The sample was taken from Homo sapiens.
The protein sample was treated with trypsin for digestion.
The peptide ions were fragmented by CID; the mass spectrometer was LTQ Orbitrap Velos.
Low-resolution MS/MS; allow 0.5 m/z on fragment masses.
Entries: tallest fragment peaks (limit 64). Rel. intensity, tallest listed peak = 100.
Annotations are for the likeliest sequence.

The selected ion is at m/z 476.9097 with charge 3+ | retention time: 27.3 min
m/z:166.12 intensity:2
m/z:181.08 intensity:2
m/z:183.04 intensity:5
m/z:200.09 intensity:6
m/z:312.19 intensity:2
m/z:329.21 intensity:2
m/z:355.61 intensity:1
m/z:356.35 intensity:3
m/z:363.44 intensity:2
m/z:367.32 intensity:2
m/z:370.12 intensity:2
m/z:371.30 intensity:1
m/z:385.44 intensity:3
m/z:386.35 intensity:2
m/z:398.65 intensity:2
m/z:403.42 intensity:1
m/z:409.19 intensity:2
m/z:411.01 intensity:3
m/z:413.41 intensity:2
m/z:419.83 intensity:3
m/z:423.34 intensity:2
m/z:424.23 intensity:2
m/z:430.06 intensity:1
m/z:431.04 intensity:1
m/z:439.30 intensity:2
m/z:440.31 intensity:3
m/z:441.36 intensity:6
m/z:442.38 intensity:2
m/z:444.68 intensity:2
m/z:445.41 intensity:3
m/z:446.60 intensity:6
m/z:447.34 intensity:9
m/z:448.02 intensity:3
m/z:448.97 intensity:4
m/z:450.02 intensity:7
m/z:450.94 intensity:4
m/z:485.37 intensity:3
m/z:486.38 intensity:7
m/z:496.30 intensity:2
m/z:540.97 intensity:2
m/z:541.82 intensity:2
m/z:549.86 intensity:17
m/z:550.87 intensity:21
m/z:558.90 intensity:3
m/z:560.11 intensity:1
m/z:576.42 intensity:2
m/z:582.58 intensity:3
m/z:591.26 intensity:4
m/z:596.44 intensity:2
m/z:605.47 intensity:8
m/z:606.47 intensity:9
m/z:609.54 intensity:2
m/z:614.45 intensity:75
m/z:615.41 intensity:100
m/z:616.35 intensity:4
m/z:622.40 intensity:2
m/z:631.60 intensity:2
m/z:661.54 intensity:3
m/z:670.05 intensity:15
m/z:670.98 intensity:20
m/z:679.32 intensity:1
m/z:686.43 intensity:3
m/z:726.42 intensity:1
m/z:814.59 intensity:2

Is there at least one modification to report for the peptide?
Yes, list a heavy SILAC label on R7 and a heavy SILAC label on R12.

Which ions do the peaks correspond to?
496.30 (y4), 486.38 (y8^2), 550.87 (y9^2 +E), 615.41 (y10^2 +E), 200.09 (b2 +AQ), 329.21 (b3 +E), 606.47 (y10-H2O^2), 447.34 (y11-H2O^3), 183.04 (b2-NH3)

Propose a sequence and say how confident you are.
AQEEAER(+6)LEADR(+6)
Match probability: 0.99

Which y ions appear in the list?
y4, y8, y9 and y10.

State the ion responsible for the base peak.
The ion y10^2 accounts for m/z 615.41: the last 10 residues (EEAERLEADR), charge 2+.

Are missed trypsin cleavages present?
No missed sites.

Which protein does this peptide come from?
Ezrin (EZR, P15311), residues 382 to 393.